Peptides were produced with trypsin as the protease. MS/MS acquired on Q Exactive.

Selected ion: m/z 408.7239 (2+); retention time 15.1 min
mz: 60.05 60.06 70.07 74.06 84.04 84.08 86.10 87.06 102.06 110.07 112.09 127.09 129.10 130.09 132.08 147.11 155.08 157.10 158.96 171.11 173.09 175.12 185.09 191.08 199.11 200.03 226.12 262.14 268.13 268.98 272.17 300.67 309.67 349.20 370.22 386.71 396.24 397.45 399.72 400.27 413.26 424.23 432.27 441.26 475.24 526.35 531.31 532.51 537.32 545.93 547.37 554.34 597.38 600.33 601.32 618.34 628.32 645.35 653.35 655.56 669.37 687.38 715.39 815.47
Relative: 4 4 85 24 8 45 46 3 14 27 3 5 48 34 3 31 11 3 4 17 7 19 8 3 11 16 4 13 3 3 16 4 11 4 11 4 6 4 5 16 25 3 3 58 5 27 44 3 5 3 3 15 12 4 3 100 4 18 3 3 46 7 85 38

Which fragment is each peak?
60.05 S immonium
70.07 P immonium
74.06 a1
84.08 K-NH3 immonium
112.09 R-NH3 immonium
157.10 int(PS-CO)
171.11 a2
175.12 y1
185.09 int(PS)
199.11 b2
268.13 b3-H2O
272.17 y2
300.67 y5-H2O(2+)
309.67 y5(2+)
349.20 y6-H2O(2+)
399.72 precursor-H2O(2+)
400.27 y3
531.31 y4
600.33 y5-H2O
618.34 y5
715.39 y6

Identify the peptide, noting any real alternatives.
TPSMKPR - firm, 99%

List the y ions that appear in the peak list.
y1, y2, y3, y4, y5 and y6.